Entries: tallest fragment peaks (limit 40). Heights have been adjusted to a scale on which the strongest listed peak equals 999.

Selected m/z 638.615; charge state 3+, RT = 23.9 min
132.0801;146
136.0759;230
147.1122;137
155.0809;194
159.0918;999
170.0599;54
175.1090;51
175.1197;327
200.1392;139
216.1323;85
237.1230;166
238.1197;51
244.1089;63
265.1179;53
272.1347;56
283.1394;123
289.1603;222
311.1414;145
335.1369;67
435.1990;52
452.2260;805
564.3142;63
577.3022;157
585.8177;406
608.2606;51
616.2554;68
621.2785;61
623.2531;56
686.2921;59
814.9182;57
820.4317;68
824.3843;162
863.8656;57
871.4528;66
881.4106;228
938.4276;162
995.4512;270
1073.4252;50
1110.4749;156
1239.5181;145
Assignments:
136.0759  imm(Y)
159.0918  imm(W)
175.1197  y1
216.1323  internal SK
244.1089  internal GW
272.1347  y2-NH3
283.1394  b2-NH3
289.1603  y2
311.1414  y4-NH3^2
435.1990  y3-NH3
452.2260  y3
621.2785  y4-NH3
824.3843  y5
881.4106  y6
938.4276  y7
995.4512  y8
1073.4252  b10-NH3
1110.4749  y9
1239.5181  y10
Plausible peptides:
1. [+43.0058]-KQC[+57.0215]SKEDGGGWWYNR [near certain]
Modified residues: carbamylation on the N-terminus and carbamidomethylation on C3
Elemental formula: C82H116N26O26S
Calculated monoisotopic mass: 1912.8275 Da
From protein: Fibrinogen beta chain (FGB, P02675)
Location: 422-436
Precursor neutral mass: 1912.823 Da

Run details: The analysed material came from Homo sapiens. The sample: material: lung tissue; clinical group: adjacent non-tumor lung; method: label-free LC-MS/MS, Q Exactive, basic reversed-phase fractionation; fraction: bRPLC fraction 03. Protein digestion was performed with trypsin. Fragmentation by HCD.